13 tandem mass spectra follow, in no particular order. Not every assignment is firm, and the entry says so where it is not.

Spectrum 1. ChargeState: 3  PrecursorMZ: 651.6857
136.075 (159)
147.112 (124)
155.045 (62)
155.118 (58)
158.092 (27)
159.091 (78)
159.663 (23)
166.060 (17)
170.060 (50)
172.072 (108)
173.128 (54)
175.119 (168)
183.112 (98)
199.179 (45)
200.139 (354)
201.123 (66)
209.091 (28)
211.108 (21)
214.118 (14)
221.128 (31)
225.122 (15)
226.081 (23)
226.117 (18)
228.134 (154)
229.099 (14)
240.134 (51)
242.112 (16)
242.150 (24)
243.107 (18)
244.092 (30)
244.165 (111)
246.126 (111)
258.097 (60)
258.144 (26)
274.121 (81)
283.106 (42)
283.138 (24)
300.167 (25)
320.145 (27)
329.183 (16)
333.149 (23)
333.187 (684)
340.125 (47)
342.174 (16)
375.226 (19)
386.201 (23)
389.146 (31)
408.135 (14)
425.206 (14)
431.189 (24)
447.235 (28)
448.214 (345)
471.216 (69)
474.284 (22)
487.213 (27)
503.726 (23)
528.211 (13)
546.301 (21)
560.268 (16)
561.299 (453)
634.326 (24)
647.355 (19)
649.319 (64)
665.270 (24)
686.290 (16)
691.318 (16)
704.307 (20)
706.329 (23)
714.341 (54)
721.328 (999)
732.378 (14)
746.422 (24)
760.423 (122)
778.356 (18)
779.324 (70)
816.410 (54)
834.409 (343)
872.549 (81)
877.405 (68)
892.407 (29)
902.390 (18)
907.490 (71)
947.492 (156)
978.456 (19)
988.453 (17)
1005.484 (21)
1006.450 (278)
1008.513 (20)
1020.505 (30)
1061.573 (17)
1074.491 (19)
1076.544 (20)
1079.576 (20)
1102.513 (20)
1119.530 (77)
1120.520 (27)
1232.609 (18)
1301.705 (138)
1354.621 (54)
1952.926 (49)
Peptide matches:
  [Carbamidomethyl]-NKFVTVQATFGTQVVEK (prob. 40%)
  none of these (prob. 60%)
Labelled peaks: y1 (147.112) | y3 (375.226) | y4 (474.284) | y7 (760.423) | y8 (907.490) | y10 (1079.576) | b1 (172.072) | b2 (300.167) | b3 (447.235) | b4 (546.301) | b5 (647.355) | b6 (746.422) | y2-H2O (258.144) | y10-H2O (1061.573) | b2-NH3 (283.138)

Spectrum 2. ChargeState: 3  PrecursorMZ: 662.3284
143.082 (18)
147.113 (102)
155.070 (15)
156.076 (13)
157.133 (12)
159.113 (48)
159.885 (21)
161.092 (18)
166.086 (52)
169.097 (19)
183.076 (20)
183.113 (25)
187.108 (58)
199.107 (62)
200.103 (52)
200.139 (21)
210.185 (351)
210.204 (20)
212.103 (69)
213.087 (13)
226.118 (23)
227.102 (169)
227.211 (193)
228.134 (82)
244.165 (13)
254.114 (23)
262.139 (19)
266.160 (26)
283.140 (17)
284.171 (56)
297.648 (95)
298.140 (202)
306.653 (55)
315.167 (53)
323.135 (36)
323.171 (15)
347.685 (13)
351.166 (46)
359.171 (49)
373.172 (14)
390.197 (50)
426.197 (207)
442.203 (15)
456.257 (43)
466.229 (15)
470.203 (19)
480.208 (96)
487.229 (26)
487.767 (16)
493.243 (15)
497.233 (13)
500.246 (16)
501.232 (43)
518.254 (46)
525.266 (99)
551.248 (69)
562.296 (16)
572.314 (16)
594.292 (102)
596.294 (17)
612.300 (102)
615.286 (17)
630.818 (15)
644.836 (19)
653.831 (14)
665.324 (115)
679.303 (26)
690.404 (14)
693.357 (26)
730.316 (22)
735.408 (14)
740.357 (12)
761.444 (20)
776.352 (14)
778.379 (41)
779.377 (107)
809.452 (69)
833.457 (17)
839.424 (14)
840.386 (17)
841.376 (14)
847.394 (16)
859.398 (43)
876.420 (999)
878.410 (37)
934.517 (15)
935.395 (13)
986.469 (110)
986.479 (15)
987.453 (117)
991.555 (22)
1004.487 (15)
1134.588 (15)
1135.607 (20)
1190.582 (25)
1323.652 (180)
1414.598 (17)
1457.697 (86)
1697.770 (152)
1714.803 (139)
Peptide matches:
  QAAPEAQVSVQPNFQQDK (prob. 99%)
Backbone bonds with an ion: 11 of 17
Labelled peaks: y1 (147.113) | y2 (262.139) | y3 (390.197) | y4 (518.254) | y5 (665.324) | y6 (779.377) | y7 (876.420) | y8 (1004.487) | y10 (1190.582) | b2 (200.103) | b5 (497.233) | y3-NH3 (373.172) | y4-H2O (500.246) | y4-NH3 (501.232) | y7-NH3 (859.398) | y8-H2O (986.469) | y8-NH3 (987.453) | b2-NH3 (183.076) | b3-NH3 (254.114) | b4-NH3 (351.166) | b5-NH3 (480.208) | b6-NH3 (551.248) | b7-NH3 (679.303) | b8-NH3 (778.379) | APE internal (298.140) | QVS internal (315.167) | PNF internal (359.171) | PEAQ internal (426.197) | QPNF internal (487.229) | PEAQV internal (525.266) | PEAQVS internal (612.300) | PNFQQ internal (615.286) | PNFQQD internal (730.316)

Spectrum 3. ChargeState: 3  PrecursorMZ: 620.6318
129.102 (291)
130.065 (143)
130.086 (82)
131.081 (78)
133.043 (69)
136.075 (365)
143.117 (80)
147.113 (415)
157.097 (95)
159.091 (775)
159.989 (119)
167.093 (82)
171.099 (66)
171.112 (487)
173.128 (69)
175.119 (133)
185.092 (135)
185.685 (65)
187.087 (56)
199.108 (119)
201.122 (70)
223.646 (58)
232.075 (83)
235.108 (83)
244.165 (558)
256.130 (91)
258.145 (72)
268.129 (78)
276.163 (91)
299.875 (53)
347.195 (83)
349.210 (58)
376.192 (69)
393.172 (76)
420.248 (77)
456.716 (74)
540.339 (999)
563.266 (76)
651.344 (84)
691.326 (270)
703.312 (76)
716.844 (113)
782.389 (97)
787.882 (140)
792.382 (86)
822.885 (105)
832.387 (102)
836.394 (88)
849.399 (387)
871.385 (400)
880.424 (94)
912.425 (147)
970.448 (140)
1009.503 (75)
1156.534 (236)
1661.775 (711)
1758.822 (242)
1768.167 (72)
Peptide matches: no confident match

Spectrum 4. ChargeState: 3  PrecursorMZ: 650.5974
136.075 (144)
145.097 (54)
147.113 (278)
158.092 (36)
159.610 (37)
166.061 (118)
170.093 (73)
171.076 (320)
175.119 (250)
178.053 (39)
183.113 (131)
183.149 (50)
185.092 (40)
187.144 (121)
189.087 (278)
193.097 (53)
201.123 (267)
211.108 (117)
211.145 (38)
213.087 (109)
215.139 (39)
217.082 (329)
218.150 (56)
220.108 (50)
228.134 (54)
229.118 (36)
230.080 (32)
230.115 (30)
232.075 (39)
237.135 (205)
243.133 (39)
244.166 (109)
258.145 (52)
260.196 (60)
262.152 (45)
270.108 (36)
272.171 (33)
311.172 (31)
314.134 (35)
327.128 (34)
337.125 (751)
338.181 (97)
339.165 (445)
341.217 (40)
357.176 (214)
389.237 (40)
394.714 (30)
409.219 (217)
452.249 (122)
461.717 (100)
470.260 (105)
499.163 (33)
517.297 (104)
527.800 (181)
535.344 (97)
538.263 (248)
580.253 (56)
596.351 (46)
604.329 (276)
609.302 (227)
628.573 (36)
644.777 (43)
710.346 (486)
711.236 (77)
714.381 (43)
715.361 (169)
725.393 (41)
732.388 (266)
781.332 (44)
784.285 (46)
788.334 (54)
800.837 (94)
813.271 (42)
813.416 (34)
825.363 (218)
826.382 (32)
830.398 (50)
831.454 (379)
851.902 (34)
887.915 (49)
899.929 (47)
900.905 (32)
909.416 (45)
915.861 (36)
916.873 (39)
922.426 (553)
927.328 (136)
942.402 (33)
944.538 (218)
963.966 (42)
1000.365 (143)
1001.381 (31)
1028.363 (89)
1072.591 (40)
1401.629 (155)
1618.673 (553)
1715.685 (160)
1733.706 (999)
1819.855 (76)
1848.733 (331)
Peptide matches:
  TDDGC[Carbamidomethyl]LENTPDTAEFSR with a sodium ion in place of a proton (+21.982 Da) (unlocalised) (prob. 90%)
Labelled peaks: y1 (175.119) | y2 (262.152) | y3 (409.219) | y4 (538.263) | y5 (609.302) | y6 (710.346) | y8 (922.426) | y8++ (461.717) | y11++ (644.777) | y12 (1401.629) | y13++ (781.332) | y14 (1618.673) | y15 (1733.706) | y16 (1848.733) | b2 (217.082) | b7 (813.271) | b9 (1028.363) | y1-NH3 (158.092) | y14-H2O++ (800.837) | y15-H2O (1715.685) | y16-H2O++ (915.861) | a2 (189.087) | a9 (1000.365) | PD-CO internal (185.092) | PD internal (213.087) | TPD internal (314.134)

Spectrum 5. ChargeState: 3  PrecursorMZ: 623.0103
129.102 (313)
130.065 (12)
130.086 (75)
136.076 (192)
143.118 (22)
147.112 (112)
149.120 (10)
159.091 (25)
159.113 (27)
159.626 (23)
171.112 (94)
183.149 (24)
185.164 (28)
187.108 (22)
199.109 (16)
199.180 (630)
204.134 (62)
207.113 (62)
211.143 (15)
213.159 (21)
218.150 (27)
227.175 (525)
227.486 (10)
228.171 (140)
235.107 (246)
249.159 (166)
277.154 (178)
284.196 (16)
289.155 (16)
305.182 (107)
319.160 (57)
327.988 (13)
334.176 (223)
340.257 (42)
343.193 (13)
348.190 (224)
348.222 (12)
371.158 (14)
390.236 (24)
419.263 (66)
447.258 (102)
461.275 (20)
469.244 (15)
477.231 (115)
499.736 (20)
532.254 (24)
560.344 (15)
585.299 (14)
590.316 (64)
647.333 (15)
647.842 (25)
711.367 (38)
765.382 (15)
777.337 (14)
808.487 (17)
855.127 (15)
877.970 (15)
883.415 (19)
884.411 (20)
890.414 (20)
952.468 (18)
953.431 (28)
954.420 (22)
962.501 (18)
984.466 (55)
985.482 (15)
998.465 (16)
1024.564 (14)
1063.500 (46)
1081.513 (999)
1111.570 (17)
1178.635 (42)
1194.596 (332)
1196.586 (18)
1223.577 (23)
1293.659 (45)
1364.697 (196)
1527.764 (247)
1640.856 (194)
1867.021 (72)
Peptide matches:
  LLIYAVLPTGDVIGDSAK with a sodium ion in place of a proton (+21.982 Da) (unlocalised) (prob. 90%)
Labelled peaks: y1 (147.112) | y2 (218.150) | y3 (305.182) | y5 (477.231) | y6 (590.316) | y9 (883.415) | y10 (984.466) | y11 (1081.513) | y12 (1194.596) | y13 (1293.659) | y13++ (647.333) | y14 (1364.697) | y15 (1527.764) | y16 (1640.856) | b2 (227.175) | b3 (340.257) | b11 (1178.635) | y1-H2O (129.102) | y1-NH3 (130.086) | y11-H2O (1063.500) | y11-H2O++ (532.254) | a2 (199.180) | precursor (1867.021) | AV-CO internal (143.118) | AV internal (171.112) | LP-CO internal (183.149) | VL-CO internal (185.164) | PT internal (199.109) | YA-CO internal (207.113) | LP internal (211.143) | VL internal (213.159) | YA internal (235.107) | IY-CO internal (249.159) | IY internal (277.154) | AVL internal (284.196) | YAV internal (334.176) | IYA internal (348.190) | LIY internal (390.236) | IYAV internal (447.258) | LIYA internal (461.275) | immonium Y (136.076) | y9 M+1 (884.411)

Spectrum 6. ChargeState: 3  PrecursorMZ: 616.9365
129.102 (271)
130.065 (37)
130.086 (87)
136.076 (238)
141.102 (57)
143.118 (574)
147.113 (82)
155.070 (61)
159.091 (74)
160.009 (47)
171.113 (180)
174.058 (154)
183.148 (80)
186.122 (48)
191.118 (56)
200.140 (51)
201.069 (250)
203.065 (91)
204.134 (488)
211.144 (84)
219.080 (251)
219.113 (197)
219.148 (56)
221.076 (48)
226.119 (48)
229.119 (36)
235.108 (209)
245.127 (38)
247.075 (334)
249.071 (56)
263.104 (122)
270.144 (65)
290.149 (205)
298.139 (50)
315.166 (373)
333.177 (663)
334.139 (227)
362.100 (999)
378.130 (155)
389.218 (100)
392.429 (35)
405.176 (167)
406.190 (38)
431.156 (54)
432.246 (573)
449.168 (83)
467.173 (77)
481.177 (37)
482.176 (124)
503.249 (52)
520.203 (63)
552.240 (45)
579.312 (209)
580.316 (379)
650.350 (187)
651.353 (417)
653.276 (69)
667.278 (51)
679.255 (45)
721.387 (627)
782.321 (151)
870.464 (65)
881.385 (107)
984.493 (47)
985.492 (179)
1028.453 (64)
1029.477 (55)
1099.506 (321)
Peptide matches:
  AVMDDFAAFVEK[Carboxymethyl]C[Carbamidomethyl]C[Carbamidomethyl]K (prob. 40%)
  none of these (prob. 60%)
Labelled peaks: y1 (147.113) | y3 (467.173) | y4 (653.276) | y5 (782.321) | y6 (881.385) | y7 (1028.453) | b2 (171.113) | y1-H2O (129.102) | y1-NH3 (130.086) | a2 (143.118)

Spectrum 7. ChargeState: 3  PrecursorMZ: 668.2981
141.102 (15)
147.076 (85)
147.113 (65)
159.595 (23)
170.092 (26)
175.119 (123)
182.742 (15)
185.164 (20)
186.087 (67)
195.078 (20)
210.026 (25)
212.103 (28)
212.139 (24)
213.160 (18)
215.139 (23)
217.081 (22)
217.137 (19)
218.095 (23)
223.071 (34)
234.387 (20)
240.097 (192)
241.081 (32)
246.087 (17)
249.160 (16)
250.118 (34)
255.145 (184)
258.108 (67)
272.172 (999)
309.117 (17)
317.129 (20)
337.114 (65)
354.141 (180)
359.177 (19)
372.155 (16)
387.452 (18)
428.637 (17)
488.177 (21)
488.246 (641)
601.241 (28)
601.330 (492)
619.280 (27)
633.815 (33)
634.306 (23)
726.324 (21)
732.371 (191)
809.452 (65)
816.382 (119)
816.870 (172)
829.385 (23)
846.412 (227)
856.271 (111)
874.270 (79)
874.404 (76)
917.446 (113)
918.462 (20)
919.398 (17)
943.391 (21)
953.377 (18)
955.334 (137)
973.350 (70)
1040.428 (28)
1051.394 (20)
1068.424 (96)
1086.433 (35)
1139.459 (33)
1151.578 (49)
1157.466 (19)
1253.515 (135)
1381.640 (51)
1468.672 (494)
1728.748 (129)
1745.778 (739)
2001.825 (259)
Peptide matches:
  EQNYSDDVLANMISEPR with a sodium ion in place of a proton (+21.982 Da); the site is not settled (prob. 90%)
Labelled peaks: y1 (175.119) | y2 (272.172) | y4 (488.246) | y5 (601.330) | y6 (732.371) | y7 (846.412) | y8 (917.446) | y11++ (633.815) | y12 (1381.640) | y13 (1468.672) | y15 (1745.778) | b2 (258.108) | b3 (372.155) | b8 (973.350) | b9 (1086.433) | b10 (1157.466) | y2-NH3 (255.145) | y7-NH3 (829.385) | y13-NH3++ (726.324) | y15-NH3 (1728.748) | b2-H2O (240.097) | b2-NH3 (241.081) | b3-H2O (354.141) | b7-H2O (856.271) | b8-H2O (955.334) | b9-H2O (1068.424) | b10-H2O (1139.459) | b11-H2O (1253.515) | VL-CO internal (185.164) | AN internal (186.087) | VL internal (213.160) | SE internal (217.081) | ANM internal (317.129) | NMI internal (359.177)

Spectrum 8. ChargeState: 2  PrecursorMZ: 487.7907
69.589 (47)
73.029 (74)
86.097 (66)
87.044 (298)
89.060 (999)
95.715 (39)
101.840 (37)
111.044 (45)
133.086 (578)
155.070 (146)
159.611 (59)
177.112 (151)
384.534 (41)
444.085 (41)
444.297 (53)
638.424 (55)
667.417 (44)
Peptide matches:
  LTNTTRLR (prob. 40%)
  none of these (prob. 60%)
Labelled peaks: y3 (444.297) | immonium L/I (86.097)

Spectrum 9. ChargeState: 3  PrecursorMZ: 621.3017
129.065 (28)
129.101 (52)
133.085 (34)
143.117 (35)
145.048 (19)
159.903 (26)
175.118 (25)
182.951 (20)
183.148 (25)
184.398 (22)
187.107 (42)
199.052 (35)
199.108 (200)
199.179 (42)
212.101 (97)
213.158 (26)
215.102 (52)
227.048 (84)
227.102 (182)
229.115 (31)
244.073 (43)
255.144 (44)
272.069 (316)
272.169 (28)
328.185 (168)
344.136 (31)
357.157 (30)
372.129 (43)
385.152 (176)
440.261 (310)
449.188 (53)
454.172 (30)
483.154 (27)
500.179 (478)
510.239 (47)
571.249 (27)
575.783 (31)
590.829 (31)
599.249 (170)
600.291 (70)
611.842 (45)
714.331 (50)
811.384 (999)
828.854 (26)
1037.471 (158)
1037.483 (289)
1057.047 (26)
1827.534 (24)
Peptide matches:
  C[Carbamidomethyl]Q[Ammonia-loss]LDVLLPEPNC[Carbamidomethyl]PAPR (prob. 75%)
  none of these (prob. 25%)
Labelled peaks: y1 (175.118) | y2 (272.169) | y4 (440.261) | y5 (600.291) | y6 (714.331) | y7 (811.384) | y9 (1037.483) | y10++ (575.783) | b2 (272.069) | b3 (385.152) | b4 (500.179) | b5 (599.249) | y2-NH3 (255.144) | y9-H2O++ (510.239) | b4-NH3 (483.154) | a2 (244.073) | a3 (357.157) | a5 (571.249) | DV-CO internal (187.107) | PE-CO internal (199.108) | PN internal (212.101) | VL internal (213.158) | DV internal (215.102) | PE internal (227.102) | LD internal (229.115) | LDV internal (328.185) | PNC[Carbamidomethyl] internal (372.129)

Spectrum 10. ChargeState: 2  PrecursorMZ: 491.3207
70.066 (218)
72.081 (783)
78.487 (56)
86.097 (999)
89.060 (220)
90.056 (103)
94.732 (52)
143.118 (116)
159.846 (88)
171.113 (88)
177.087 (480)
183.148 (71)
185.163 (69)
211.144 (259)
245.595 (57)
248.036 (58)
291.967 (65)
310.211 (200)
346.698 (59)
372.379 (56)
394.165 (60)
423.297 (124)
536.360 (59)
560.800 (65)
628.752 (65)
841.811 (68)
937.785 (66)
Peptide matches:
  AVIPLVIVSA (prob. 30%)
  none of these (prob. 70%)
Labelled peaks: y1 (90.056) | y2 (177.087) | b2 (171.113) | a2 (143.118) | IP-CO internal (183.148) | IP internal (211.144) | VIP internal (310.211) | VIPL internal (423.297) | immonium P (70.066) | immonium V (72.081) | immonium L/I (86.097)

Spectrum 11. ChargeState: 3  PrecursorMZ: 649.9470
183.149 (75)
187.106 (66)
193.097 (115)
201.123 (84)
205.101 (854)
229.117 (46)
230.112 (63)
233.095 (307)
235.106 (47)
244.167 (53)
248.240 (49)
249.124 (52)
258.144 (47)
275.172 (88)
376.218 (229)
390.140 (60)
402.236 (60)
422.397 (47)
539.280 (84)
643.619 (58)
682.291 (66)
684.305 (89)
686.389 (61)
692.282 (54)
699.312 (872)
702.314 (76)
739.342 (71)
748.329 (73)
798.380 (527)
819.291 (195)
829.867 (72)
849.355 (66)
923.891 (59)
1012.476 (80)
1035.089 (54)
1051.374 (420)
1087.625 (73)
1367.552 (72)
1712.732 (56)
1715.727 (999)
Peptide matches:
  TMGYQDFADVVC[Carbamidomethyl]YTQK plus a sodium ion in place of a proton (+21.982 Da), site not determined (prob. 90%)
Labelled peaks: y2 (275.172) | y3 (376.218) | y4 (539.280) | y5 (699.312) | y6 (798.380) | y8 (1012.476) | y11++ (684.305) | y12++ (748.329) | y13++ (829.867) | y14 (1715.727) | y15++ (923.891) | b2 (233.095) | b9 (1051.374) | y2-NH3 (258.144) | y5-NH3 (682.291) | y14-H2O++ (849.355) | a2 (205.101) | TQ internal (230.112)

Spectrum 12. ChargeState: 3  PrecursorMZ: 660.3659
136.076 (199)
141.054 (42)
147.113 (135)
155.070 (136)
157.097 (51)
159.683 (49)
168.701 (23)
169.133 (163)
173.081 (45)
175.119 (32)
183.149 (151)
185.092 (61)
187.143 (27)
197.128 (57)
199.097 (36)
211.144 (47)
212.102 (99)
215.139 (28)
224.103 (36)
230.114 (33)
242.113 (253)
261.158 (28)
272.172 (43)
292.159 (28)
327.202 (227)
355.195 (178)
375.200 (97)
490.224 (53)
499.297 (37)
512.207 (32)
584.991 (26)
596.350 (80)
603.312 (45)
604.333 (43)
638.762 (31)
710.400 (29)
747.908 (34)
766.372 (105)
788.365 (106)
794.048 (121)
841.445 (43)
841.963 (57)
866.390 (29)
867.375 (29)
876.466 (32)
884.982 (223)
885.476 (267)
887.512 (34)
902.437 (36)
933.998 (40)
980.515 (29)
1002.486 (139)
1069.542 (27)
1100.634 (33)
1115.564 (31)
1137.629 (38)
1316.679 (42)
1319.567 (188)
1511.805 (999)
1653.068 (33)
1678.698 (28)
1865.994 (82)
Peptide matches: unassigned

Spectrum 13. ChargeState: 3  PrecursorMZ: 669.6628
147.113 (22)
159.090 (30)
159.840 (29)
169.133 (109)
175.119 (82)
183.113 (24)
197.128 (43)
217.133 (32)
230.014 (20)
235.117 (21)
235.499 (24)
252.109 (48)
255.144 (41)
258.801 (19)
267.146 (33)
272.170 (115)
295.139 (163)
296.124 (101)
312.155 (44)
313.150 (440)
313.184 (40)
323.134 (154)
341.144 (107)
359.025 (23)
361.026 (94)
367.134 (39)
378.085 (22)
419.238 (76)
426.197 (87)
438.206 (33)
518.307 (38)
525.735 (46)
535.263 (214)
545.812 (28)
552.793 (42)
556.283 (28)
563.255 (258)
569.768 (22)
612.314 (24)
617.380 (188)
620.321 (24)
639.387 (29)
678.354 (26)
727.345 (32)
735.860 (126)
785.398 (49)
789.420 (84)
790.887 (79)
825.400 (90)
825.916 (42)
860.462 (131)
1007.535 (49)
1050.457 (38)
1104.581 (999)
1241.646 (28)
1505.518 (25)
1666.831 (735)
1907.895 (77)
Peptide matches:
  VN[Ammonia-loss]GSPVDNHPFAGDVVFPR (prob. 70%)
  none of these (prob. 30%)
Labelled peaks: y1 (175.119) | y2 (272.170) | y3 (419.238) | y4 (518.307) | y5 (617.380) | y7 (789.420) | y8 (860.462) | y9 (1007.535) | y10 (1104.581) | y10++ (552.793) | y11 (1241.646) | y12++ (678.354) | y13++ (735.860) | y14++ (785.398) | y15 (1666.831) | y18 (1907.895) | b4 (341.144) | b5 (438.206) | y2-NH3 (255.144) | y11-H2O++ (612.314) | y13-NH3++ (727.345) | y15-NH3++ (825.400) | b4-H2O (323.134) | a4 (313.150) | PV-CO internal (169.133) | PV internal (197.128) | HP internal (235.117) | NH internal (252.109) | PVD internal (312.155) | DNH internal (367.134) | PVDN internal (426.197) | PVDNH internal (563.255)

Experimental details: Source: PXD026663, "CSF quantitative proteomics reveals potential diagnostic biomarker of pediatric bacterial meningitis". The sample under study is from Homo sapiens. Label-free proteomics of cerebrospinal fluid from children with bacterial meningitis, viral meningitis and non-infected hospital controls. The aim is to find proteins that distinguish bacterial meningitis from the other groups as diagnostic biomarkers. The digestion used trypsin. What were the spectra measured on? Q Exactive. Fragment peaks have been charge-reduced to 1+ wherever their charge could be determined.